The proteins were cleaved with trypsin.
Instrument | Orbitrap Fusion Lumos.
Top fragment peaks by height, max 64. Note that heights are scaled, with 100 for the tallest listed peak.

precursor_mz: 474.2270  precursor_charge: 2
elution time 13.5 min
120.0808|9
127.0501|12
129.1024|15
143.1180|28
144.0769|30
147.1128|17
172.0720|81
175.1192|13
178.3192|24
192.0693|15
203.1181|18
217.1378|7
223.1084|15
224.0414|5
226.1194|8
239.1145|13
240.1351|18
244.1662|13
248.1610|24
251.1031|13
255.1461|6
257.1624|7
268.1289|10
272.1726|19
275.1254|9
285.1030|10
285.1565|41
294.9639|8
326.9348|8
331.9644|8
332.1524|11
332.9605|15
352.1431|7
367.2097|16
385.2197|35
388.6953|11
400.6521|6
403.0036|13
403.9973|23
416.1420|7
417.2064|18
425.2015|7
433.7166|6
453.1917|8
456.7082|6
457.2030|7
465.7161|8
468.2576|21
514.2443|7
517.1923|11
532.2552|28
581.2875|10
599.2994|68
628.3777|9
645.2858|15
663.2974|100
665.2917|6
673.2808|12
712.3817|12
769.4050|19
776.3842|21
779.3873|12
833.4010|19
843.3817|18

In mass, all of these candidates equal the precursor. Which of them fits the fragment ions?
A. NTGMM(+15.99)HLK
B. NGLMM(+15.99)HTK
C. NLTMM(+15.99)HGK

B, namely NGLMM(+15.99)HTK.

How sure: almost certain
Matched peaks:
663.2974,y5
172.0720,b2
599.2994,y5-CH4SO
285.1565,b3
385.2197,y3
144.0769,a2
532.2552,y4
248.1610,y2
776.3842,y6
468.2576,y4-CH4SO
833.4010,y7
769.4050,y7-CH4SO
417.2064,y7^2
147.1128,y1
367.2097,y3-H2O
129.1024,y1-H2O
645.2858,y5-H2O
239.1145,HT internal
712.3817,y6-CH4SO
388.6953,y6^2
332.1524,y5^2
517.1923,MM(+15.99)HT internal
268.1289,b3-NH3
285.1030,M(+15.99)H internal
465.7161,p-NH3^2
257.1624,a3
416.1420,MM(+15.99)H internal
514.2443,y4-H2O